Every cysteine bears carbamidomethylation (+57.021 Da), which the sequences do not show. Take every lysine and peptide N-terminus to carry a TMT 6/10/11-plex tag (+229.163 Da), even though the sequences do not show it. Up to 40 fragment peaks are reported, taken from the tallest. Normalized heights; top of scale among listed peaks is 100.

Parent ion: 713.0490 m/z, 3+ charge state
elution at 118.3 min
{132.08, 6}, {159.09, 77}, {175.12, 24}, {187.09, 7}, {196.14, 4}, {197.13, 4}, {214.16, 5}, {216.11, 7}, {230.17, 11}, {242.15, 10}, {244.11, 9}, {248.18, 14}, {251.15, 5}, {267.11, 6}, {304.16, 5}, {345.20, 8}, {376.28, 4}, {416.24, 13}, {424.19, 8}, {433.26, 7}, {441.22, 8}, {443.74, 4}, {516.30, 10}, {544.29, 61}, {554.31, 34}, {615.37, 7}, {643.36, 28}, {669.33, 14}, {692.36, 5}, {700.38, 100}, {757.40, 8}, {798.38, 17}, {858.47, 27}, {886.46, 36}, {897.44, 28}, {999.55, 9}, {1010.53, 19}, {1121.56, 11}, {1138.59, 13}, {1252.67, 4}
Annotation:
- y(1) +R, 175.12
- y(2) +E, 304.16
- y(3) +H, 441.22
- y(4) +L, 554.31
- y(5) +D, 669.33
- y(6) +E, 798.38
- y(7) +V, 897.44
- y(8) +I, 1010.53
- y(9) +Q, 1138.59
- b(1) +D, 345.20
- b(2) +A, 416.24
- b(3) +Q, 544.29
- b(4) +V, 643.36
- b(5) +G, 700.38
- b(6) +W, 886.46
- b(7) +I, 999.55
- y(3)-NH3, 424.19
- y(9)-NH3, 1121.56
- a(3), 516.30
- a(4), 615.37
- a(6), 858.47
- int(IQ-CO), 214.16
- int(GW-CO), 216.11
- int(IQ), 242.15
- int(GW), 244.11
- int(LH), 251.15
- int(HE), 267.11
- imm W, 159.09
- tag ion, 230.17
Call: DAQVGWIQIVEDLHER (0.99)
PTMs: only the fixed ones
Calculated monoisotopic mass: 2136.1167 Da
Error: +4.0 ppm
Matched intensity: 90%
Bonds covered: 15 of 15
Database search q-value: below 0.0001
Species: Mus musculus
Precursor neutral mass: 2136.125 Da

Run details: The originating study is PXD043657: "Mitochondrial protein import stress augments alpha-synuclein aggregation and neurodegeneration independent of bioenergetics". Sample species: Mus musculus. The sample: material: spinal cord, Triton X-100 insoluble fraction; extract: 0.5% Triton X-100 insoluble fraction. Enzyme: trypsin. What were the spectra measured on? Orbitrap Fusion Lumos.